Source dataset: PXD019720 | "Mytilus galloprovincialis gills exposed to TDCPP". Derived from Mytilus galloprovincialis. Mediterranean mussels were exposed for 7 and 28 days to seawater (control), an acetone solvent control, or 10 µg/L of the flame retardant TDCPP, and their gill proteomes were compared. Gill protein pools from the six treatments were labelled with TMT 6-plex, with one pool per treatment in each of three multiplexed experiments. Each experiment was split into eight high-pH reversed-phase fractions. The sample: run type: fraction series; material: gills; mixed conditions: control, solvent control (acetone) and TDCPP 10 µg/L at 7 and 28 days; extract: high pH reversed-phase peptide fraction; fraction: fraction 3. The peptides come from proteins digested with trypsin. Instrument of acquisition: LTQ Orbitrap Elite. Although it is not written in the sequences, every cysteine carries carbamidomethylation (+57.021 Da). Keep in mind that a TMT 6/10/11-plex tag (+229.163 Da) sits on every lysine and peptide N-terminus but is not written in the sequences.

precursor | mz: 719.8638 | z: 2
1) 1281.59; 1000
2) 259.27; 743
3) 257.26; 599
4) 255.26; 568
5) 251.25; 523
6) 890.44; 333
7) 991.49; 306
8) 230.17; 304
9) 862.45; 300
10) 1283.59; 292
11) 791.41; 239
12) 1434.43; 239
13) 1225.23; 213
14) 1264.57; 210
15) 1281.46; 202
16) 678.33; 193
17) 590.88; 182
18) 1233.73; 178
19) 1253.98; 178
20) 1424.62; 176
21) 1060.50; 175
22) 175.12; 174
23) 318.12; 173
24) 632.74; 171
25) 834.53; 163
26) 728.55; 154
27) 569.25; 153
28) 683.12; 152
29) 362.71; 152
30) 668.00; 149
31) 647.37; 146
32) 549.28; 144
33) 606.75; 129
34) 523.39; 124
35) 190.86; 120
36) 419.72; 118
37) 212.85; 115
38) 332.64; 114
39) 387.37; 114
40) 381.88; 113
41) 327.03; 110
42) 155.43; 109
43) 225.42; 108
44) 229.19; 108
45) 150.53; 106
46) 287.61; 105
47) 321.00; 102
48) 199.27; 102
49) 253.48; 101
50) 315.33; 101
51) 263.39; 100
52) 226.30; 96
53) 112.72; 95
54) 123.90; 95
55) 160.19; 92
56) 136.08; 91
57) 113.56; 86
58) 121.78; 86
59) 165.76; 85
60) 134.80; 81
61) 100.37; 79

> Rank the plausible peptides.
GFDELAELCR
Conf.: high

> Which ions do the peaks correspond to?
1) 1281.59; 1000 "?"
2) 259.27; 743 "?"
3) 257.26; 599 "?"
4) 255.26; 568 "?"
5) 251.25; 523 "?"
6) 890.44; 333 "y7"
7) 991.49; 306 "b7"
8) 230.17; 304 "tag ion"
9) 862.45; 300 "b6"
10) 1283.59; 292 "?"
11) 791.41; 239 "b5"
12) 1434.43; 239 "?"
13) 1225.23; 213 "?"
14) 1264.57; 210 "?"
15) 1281.46; 202 "?"
16) 678.33; 193 "b4"
17) 590.88; 182 "?"
18) 1233.73; 178 "?"
19) 1253.98; 178 "?"
20) 1424.62; 176 "?"
21) 1060.50; 175 "?"
22) 175.12; 174 "y1"
23) 318.12; 173 "y2-NH3"
24) 632.74; 171 "?"
25) 834.53; 163 "?"
26) 728.55; 154 "?"
27) 569.25; 153 "?"
28) 683.12; 152 "?"
29) 362.71; 152 "?"
30) 668.00; 149 "?"
31) 647.37; 146 "?"
32) 549.28; 144 "b3"
33) 606.75; 129 "?"
34) 523.39; 124 "?"
35) 190.86; 120 "?"
36) 419.72; 118 "?"
37) 212.85; 115 "?"
38) 332.64; 114 "?"
39) 387.37; 114 "?"
40) 381.88; 113 "?"
41) 327.03; 110 "?"
42) 155.43; 109 "?"
43) 225.42; 108 "?"
44) 229.19; 108 "?"
45) 150.53; 106 "?"
46) 287.61; 105 "?"
47) 321.00; 102 "?"
48) 199.27; 102 "?"
49) 253.48; 101 "?"
50) 315.33; 101 "?"
51) 263.39; 100 "?"
52) 226.30; 96 "?"
53) 112.72; 95 "?"
54) 123.90; 95 "?"
55) 160.19; 92 "?"
56) 136.08; 91 "?"
57) 113.56; 86 "?"
58) 121.78; 86 "?"
59) 165.76; 85 "?"
60) 134.80; 81 "?"
61) 100.37; 79 "?"